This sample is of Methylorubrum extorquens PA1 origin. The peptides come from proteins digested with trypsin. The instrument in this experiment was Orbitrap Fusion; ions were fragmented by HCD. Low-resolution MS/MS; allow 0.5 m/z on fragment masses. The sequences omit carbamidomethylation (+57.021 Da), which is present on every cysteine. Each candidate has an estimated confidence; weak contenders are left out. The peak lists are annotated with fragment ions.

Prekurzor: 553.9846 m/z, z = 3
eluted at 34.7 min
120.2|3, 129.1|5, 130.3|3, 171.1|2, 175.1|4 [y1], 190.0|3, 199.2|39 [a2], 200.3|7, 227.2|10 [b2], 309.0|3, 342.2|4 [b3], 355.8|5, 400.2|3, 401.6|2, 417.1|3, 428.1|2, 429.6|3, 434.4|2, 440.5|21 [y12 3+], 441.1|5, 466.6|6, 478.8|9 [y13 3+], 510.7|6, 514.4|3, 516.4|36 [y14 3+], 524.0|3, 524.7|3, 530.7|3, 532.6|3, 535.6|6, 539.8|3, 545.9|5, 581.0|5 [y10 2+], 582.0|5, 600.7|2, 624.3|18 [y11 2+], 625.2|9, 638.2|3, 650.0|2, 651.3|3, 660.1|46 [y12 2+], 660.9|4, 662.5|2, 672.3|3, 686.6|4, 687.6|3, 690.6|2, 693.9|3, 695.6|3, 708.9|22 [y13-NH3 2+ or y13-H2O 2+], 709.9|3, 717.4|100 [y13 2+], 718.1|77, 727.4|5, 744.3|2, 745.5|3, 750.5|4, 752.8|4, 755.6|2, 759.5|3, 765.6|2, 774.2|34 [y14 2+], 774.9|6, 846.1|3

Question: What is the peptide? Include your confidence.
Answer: ILDASTKEIVSTARR
Probability: 99%